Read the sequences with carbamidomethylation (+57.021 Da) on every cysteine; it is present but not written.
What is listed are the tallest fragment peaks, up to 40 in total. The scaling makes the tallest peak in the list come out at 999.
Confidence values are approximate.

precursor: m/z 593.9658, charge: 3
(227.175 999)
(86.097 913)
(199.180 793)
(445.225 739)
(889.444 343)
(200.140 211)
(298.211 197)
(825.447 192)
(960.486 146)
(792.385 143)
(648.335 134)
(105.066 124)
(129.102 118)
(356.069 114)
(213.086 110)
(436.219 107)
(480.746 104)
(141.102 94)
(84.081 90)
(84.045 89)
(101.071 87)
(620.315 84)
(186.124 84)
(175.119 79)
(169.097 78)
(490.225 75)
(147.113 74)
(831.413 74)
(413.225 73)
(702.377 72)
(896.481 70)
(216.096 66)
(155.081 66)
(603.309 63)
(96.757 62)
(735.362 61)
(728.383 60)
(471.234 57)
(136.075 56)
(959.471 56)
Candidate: SQPDIPVTVHCSAGVGR [0.60]; anything else [0.40]
Fragment matches:
imm(Q-NH3)	84.045
imm(L/I)	86.097
imm(Q)	101.071
y1	175.119
b2	216.096
y12 2+	620.315
Likely interfering peptide: ILAPGSPM[Oxidation]ISGK/2 at m/z 593.83, with y1 147.113, b2 227.175, b3 298.211, y6 648.335, y9 889.444, y10 960.486

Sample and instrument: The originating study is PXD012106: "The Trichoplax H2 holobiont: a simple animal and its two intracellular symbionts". Sample: Trichoplax sp. H2. Recorded for this sample: material: whole animals. Protease for the digest: trypsin. The measurements used Q Exactive as the mass spectrometer and HCD for fragmentation.